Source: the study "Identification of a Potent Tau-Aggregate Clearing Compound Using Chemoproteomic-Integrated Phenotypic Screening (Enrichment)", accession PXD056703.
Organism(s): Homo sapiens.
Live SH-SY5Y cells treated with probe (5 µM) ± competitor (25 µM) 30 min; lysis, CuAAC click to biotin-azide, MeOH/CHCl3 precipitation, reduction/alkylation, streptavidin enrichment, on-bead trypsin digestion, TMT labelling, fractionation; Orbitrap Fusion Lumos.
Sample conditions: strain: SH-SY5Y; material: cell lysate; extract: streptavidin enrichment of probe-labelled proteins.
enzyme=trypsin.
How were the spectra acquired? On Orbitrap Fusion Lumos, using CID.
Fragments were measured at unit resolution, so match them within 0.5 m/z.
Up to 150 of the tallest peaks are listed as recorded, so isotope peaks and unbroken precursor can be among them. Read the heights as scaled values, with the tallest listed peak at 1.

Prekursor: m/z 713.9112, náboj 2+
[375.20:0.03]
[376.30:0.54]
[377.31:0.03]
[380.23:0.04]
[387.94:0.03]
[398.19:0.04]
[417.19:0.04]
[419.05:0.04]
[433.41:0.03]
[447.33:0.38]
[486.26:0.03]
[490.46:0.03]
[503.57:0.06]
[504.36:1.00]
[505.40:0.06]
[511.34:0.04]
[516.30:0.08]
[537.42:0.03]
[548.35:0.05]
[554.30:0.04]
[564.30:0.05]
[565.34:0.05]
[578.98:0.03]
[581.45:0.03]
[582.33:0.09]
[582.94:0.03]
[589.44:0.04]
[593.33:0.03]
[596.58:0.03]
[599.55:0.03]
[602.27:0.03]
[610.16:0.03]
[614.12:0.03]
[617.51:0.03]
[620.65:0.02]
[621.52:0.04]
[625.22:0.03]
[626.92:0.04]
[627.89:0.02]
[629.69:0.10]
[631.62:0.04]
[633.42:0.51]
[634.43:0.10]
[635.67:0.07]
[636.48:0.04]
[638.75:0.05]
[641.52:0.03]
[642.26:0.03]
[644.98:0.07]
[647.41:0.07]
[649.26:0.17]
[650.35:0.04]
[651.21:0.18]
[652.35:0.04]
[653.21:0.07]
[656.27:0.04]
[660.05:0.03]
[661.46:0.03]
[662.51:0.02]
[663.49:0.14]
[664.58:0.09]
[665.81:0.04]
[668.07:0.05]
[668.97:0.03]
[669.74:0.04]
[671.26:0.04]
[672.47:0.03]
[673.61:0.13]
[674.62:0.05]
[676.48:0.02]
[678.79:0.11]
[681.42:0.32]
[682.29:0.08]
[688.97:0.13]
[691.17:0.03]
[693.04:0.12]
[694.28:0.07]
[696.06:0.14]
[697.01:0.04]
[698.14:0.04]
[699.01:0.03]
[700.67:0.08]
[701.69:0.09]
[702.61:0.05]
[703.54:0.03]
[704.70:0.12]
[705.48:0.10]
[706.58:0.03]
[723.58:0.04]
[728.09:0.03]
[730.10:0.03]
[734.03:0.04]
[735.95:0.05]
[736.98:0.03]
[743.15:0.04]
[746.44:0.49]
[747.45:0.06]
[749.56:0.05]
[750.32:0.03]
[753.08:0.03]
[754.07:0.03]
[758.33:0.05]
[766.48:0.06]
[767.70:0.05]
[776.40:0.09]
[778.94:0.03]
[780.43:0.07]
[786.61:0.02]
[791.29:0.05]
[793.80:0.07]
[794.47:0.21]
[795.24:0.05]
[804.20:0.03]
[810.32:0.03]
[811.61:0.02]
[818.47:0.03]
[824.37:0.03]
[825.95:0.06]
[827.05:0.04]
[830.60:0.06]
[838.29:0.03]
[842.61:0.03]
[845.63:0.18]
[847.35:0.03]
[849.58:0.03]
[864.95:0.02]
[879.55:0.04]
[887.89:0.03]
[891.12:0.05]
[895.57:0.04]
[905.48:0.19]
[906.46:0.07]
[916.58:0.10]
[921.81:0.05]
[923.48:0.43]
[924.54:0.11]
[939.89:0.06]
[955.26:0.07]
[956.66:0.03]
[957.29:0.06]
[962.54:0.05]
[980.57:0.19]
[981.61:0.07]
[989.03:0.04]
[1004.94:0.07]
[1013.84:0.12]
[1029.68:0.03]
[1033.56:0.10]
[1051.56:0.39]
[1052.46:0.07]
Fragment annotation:
- 376.30: y1
- 377.31: y1 13C
- 380.23: b3-H2O
- 398.19: b3
- 447.33: y2
- 504.36: y3
- 505.40: y3 13C
- 511.34: b4
- 564.30: b5-H2O
- 582.33: b5
- 633.42: y4
- 634.43: y4 13C
- 681.42: b6
- 682.29: b6 13C
- 746.44: y5
- 747.45: y5 13C
- 776.40: b7-H2O
- 794.47: b7
- 845.63: y6
- 905.48: b8-H2O
- 906.46: b8-H2O 13C
- 916.58: y7
- 923.48: b8
- 924.54: b8 13C
- 962.54: b9-H2O
- 980.57: b9
- 981.61: b9 13C
- 1029.68: y8
- 1033.56: b10-H2O
- 1051.56: b10
- 1052.46: b10 13C
Suggested sequence: FSYLAVIEGAK[TMT6plex]
Reliability: 0.99
Other contenders: n/a
PTMs: a TMT 6/10/11-plex tag on K11; Monoisotopic mass: 1425.8071 Da; Species: Homo sapiens; Measured neutral mass: 1425.808 Da